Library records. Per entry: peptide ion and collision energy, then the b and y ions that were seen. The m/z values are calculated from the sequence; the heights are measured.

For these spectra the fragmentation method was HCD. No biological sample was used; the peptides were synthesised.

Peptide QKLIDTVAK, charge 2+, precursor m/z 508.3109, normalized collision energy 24
[147.1128 29] [y1]  [218.1499 15] [y2]  [370.2449 9] [b3]  [418.2660 24] [y4]  [444.2816 9] [y8++]
[533.2930 53] [y5]  [598.3559 4] [b5]  [646.3770 49] [y6]  [759.4611 100] [y7]

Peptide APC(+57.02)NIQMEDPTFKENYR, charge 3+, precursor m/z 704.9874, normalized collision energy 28
[169.0972 8] [b2]  [175.1190 4] [y1]  [329.1278 8] [b3]  [355.1850 2] [y5++]  [428.7192 3] [y6++]
[443.1707 8] [b4]  [452.2252 5] [y3]  [479.2431 4] [y7++]  [527.7695 100] [y8++]  [556.2548 10] [b5]
[581.2678 11] [y4]  [585.2829 10] [y9++]  [649.8042 5] [y10++]  [684.3134 7] [b6]  [709.3628 10] [y5]
[715.3245 14] [y11++]  [779.3538 26] [y12++]  [815.3539 4] [b7]  [835.8958 14] [y13++]  [856.4312 12] [y6]
[892.9172 20] [y14++]  [944.3964 2] [b8]  [957.4789 5] [y7]  [972.9326 29] [y15++]  [1021.4589 2] [y16++]
[1054.5316 15] [y8]  [1059.4233 21] [b9]  [1169.5586 4] [y9]  [1298.6012 2] [y10]  [1429.6416 1] [y11]

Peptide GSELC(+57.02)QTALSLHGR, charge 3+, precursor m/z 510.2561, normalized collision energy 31
[145.0608 22] [b2]  [175.1190 13] [y1]  [185.1033 3] [y3++]  [232.1404 34] [y2]  [274.1034 29] [b3]
[285.1613 14] [y5++]  [341.7034 14] [y6++]  [369.1993 42] [y3]  [377.2219 12] [y7++]  [387.1874 10] [b4]
[427.7458 18] [y8++]  [482.2834 26] [y4]  [491.7751 14] [y9++]  [569.3154 100] [y5]  [571.7904 80] [y10++]
[628.3324 28] [y11++]  [682.3995 73] [y6]  [692.8537 10] [y12++]  [753.4366 52] [y7]  [854.4843 72] [y8]
[982.5428 26] [y9]

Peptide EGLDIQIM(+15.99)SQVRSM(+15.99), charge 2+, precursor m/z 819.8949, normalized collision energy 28
[166.0532 100] [y1]  [187.0713 16] [b2]  [300.1554 23] [b3]  [409.1864 48] [y3]  [415.1823 35] [b4]
[508.2548 21] [y4]  [723.3454 43] [y6]  [870.3808 93] [y7]  [983.4648 68] [y8]  [1111.5234 78] [y9]

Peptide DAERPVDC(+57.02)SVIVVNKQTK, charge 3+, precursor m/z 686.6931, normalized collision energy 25
[147.1128 21] [y1]  [187.0713 7] [b2]  [248.1605 12] [y2]  [359.2163 17] [y6++]  [408.7505 31] [y7++]
[465.2926 57] [y8++]  [472.2005 8] [b8++]  [504.3140 9] [y4]  [514.8268 11] [y9++]  [515.7166 34] [b9++]
[558.3428 7] [y10++]  [565.2507 32] [b10++]  [618.3569 41] [y5]  [621.7928 38] [b11++]  [638.3581 26] [y11++]
[668.3362 22] [b6]  [671.3270 20] [b12++]  [717.4254 74] [y6]  [720.8612 7] [b13++]  [783.3632 18] [b7]
[793.9322 12] [y14++]  [816.4938 100] [y7]  [905.9595 8] [b16++]  [929.5778 83] [y8]  [943.3938 10] [b8]
[956.4833 7] [b17++]  [1030.4258 44] [b9]  [1129.4943 71] [b10]  [1242.5784 20] [b11]

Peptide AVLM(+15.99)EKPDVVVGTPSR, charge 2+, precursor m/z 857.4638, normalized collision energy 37
[171.1128 20] [b2]  [175.1190 7] [y1]  [284.1969 20] [b3]  [359.2037 9] [y3]  [431.2323 4] [b4]
[460.2514 2] [y4]  [513.7825 1] [y10++]  [517.2729 14] [y5]  [560.2748 1] [b5]  [577.8300 2] [y11++]
[616.3413 9] [y6]  [715.4097 9] [y7]  [715.8690 2] [y13++]  [772.4111 1] [y14++]  [814.4781 27] [y8]
[929.5051 7] [y9]  [1026.5579 100] [y10]  [1154.6528 12] [y11]  [1283.6954 10] [y12]  [1430.7308 1] [y13]
[1543.8148 1] [y14]

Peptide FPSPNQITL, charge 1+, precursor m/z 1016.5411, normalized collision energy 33
[233.1496 12] [y2]  [245.1284 40] [b2]  [332.1605 43] [b3]  [346.2336 3] [y3]  [429.2133 11] [b4]
[474.2922 11] [y4]  [543.2562 55] [b5]  [671.3148 100] [b6]  [685.3879 84] [y6]  [772.4199 15] [y7]
[784.3988 73] [b7]  [869.4727 23] [y8]  [885.4465 19] [b8]

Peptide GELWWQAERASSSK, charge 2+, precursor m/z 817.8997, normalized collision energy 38
[147.1128 25] [y1]  [187.0713 58] [b2]  [234.1448 17] [y2]  [300.1554 44] [b3]  [321.1768 13] [y3]
[408.2089 10] [y4]  [479.2460 11] [y5]  [486.2347 26] [b4]  [575.2860 8] [y10++]  [635.3471 21] [y6]
[668.3256 7] [y11++]  [672.3140 4] [b5]  [764.3897 16] [y7]  [835.4268 63] [y8]  [963.4854 75] [y9]
[1149.5647 100] [y10]  [1335.6440 26] [y11]

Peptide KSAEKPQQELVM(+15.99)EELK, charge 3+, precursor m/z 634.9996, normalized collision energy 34
[147.1128 81] [y1]  [216.1343 14] [b2]  [260.1969 87] [y2]  [287.1714 5] [b3]  [321.1845 3] [b6++]
[382.6966 5] [y6++]  [385.2138 7] [b7++]  [389.2395 22] [y3]  [416.2140 32] [b4]  [449.2431 4] [b8++]
[513.7643 14] [b9++]  [518.2820 30] [y4]  [544.3090 29] [b5]  [570.3064 28] [b10++]  [619.8406 30] [b11++]
[665.3174 61] [y5]  [680.3448 38] [y11++]  [693.3583 8] [b12++]  [744.3923 39] [y12++]  [757.8796 10] [b13++]
[764.3859 48] [y6]  [769.4203 15] [b7]  [808.9136 10] [y13++]  [822.4009 9] [b14++]  [844.4322 34] [y14++]
[877.4699 39] [y7]  [878.9429 12] [b15++]  [887.9482 100] [y15++]  [897.4789 7] [b8]  [1006.5125 30] [y8]
[1026.5215 8] [b9]  [1134.5710 24] [y9]  [1139.6055 7] [b10]  [1238.6740 12] [b11]  [1262.6296 8] [y10]
[1359.6825 90] [y11]